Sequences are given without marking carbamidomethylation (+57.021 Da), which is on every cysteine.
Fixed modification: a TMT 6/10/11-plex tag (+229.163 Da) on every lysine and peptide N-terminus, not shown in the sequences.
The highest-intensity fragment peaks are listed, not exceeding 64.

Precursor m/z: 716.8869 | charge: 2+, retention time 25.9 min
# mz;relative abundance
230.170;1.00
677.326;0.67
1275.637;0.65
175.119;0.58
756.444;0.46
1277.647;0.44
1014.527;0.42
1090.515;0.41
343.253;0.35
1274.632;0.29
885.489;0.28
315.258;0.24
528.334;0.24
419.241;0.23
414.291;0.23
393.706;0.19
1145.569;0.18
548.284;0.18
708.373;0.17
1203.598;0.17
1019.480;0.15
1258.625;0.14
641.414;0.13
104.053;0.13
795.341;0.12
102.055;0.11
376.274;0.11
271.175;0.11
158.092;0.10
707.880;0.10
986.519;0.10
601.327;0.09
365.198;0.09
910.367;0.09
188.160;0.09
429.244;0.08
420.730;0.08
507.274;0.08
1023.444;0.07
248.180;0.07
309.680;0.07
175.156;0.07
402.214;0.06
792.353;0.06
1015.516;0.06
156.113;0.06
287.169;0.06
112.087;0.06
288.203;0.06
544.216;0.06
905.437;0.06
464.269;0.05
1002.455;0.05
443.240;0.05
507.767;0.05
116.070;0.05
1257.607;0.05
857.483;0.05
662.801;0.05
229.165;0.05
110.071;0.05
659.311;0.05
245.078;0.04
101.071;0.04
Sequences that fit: {"LANIDEEMLR": "secure, 99%"}
Molecular formula: C58[13C]4H106N15[15N]O20S
Monoisotopic mass: 1431.7595 Da
Precursor error: -0.1 ppm
Matched intensity: 64%
Bond coverage: 9 of 9
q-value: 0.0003
Source protein: Arginine--tRNA ligase, cytoplasmic (RARS, A0A8V0XY40)
Residues: 566-575
Observed mass: 1431.759 Da
Residues the ladder does not order: none
Peak annotations: 102.055 (immonium E), 104.053 (immonium M), 112.087 (immonium R-NH3), 158.092 (y1-NH3), 175.119 (y1), 230.170 (whole tag), 245.078 (DE internal), 271.175 (y2-NH3), 288.203 (y2), 315.258 (a1), 343.253 (b1), 402.214 (y3-NH3), 414.291 (b2), 419.241 (y3), 528.334 (b3), 548.284 (y4), 641.414 (b4), 659.311 (y5-H2O), 677.326 (y5), 707.880 (p-H2O(2+)), 708.373 (p-NH3(2+)), 756.444 (b5), 792.353 (y6), 885.489 (b6), 905.437 (y7), 1002.455 (y8-NH3), 1014.527 (b7), 1019.480 (y8), 1090.515 (y9), 1145.569 (b8)

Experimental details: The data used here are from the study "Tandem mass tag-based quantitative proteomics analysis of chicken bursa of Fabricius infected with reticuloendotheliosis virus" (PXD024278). Sample source (organism): Gallus gallus. The study examines how reticuloendotheliosis virus infection changes the proteome of the chicken bursa of Fabricius over time. Uninfected control chickens were compared with chickens 7, 14, 21 and 28 days after intraperitoneal infection, three chickens per group, using TMT labelling with all groups pooled in each multiplexed set. The sample: strain: specific-pathogen-free chicken; material: bursa of Fabricius; fraction: 5. Protease for the digest: trypsin. Note that the data were acquired on Q Exactive Plus with HCD fragmentation.